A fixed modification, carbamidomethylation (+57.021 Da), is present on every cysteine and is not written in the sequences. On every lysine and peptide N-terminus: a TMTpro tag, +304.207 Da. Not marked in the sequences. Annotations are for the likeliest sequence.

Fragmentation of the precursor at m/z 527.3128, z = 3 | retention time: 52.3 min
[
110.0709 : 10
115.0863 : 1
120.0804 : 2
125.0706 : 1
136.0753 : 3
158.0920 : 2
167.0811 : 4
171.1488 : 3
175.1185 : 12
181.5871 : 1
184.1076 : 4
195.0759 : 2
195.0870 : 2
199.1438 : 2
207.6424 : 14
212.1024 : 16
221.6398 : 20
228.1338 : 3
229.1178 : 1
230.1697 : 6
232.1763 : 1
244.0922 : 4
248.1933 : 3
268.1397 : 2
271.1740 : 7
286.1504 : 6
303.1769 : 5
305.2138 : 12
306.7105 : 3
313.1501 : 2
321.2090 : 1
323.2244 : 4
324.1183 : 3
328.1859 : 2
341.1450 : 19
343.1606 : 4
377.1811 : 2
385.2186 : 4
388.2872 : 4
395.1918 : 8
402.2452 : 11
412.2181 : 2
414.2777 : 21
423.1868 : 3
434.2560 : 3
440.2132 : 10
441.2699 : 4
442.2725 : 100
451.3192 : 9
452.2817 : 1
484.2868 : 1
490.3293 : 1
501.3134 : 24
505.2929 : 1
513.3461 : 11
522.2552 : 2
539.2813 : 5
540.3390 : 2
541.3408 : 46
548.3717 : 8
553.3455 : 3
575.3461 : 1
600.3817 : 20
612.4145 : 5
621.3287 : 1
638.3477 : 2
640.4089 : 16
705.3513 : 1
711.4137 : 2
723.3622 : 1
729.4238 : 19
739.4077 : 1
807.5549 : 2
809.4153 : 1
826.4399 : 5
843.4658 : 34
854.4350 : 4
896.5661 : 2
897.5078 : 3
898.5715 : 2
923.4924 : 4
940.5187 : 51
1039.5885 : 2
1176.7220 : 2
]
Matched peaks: Imm-H = 110.0709 | y1-NH3 = 158.0920 | int(VV-CO) = 171.1488 | y1 = 175.1185 | int(PN-CO) = 184.1076 | int(VV) = 199.1438 | int(PN) = 212.1024 | b1²⁺ = 221.6398 | int(VQ) = 228.1338 | int(EV) = 229.1178 | int(NE) = 244.0922 | b2²⁺ = 271.1740 | y2-NH3 = 286.1504 | y2 = 303.1769 | tag ion = 305.2138 | int(EVV) = 328.1859 | int(PNE) = 341.1450 | int(NEV) = 343.1606 | y3-NH3 = 385.2186 | y3 = 402.2452 | a1 = 414.2777 | int(VPNE) = 440.2132 | b1 = 442.2725 | y4-NH3 = 484.2868 | y4 = 501.3134 | a2 = 513.3461 | int(PNEVV) = 539.2813 | b2 = 541.3408 | y5 = 600.3817 | a3 = 612.4145 | int(PNEVVV) = 638.3477 | b3 = 640.4089 | y6-H2O = 711.4137 | y6 = 729.4238 | y7-NH3 = 826.4399 | y7 = 843.4658 | y8-NH3 = 923.4924 | y8 = 940.5187 | y9 = 1039.5885
Ranking:
1. HVVPNEVVVQR	0.99
Molecular formula: C64[13C]7H119N19[15N]2O19
Monoisotopic mass: 1578.9167 Da
Matched intensity: 80%
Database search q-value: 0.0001
Residues whose order the peaks leave open: none

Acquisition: Origin (species): Mus musculus. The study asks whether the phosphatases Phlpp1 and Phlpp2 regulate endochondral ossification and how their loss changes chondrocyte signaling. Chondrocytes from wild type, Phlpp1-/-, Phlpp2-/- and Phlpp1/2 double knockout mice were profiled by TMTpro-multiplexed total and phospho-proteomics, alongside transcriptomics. Conditions of this sample: material: chondrocytes; extract: total protein (unenriched); fraction: 12. Peptides were generated by digestion with trypsin. The data come from Orbitrap Fusion Lumos.